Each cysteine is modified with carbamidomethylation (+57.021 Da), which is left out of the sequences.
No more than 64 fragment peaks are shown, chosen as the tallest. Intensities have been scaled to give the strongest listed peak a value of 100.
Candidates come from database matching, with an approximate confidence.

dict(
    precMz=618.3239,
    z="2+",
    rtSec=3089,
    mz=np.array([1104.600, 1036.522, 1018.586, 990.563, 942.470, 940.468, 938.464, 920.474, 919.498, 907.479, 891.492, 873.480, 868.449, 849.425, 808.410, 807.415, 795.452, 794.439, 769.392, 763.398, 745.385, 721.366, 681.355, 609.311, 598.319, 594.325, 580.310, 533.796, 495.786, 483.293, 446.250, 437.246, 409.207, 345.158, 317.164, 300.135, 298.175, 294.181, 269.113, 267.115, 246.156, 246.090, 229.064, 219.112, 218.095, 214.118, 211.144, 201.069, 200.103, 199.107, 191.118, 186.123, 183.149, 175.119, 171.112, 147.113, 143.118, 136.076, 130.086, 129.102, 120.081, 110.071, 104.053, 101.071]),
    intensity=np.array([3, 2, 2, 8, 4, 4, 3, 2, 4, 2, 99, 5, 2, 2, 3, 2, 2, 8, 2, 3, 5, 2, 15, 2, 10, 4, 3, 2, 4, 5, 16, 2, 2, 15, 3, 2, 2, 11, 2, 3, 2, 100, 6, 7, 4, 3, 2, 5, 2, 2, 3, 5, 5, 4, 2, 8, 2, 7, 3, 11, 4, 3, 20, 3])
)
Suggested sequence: MNVPISGKDFK [firm, 99%]
Modified residues: none
Elemental formula: C55H90N14O16S
Precursor mass error: -3.8 ppm
Explained intensity: 80%
Neutral mass: 1234.633 Da
Ions assigned: 104.053 -> imm M; 120.081 -> imm F; 129.102 -> y1-H2O; 130.086 -> y1-NH3; 147.113 -> y1; 183.149 -> int PI-CO; 186.123 -> int GK; 211.144 -> int PI; 214.118 -> int NV; 218.095 -> a2; 229.064 -> b2-NH3; 246.090 -> b2; 294.181 -> y2; 298.175 -> int PIS; 317.164 -> a3; 345.158 -> b3; 409.207 -> y3; 437.246 -> y8-H2O++; 446.250 -> y8++; 483.293 -> int PISGK; 495.786 -> y9++; 594.325 -> y5; 598.319 -> int PISGKD; 681.355 -> y6; 794.439 -> y7; 873.480 -> y8-H2O; 891.492 -> y8; 942.470 -> b9; 990.563 -> y9; 1104.600 -> y10

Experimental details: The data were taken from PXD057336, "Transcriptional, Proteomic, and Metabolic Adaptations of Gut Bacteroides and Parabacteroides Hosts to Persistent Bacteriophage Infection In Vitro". The enzyme used for digestion was trypsin. The instrument was Orbitrap Exploris 480, and the fragmentation method was HCD.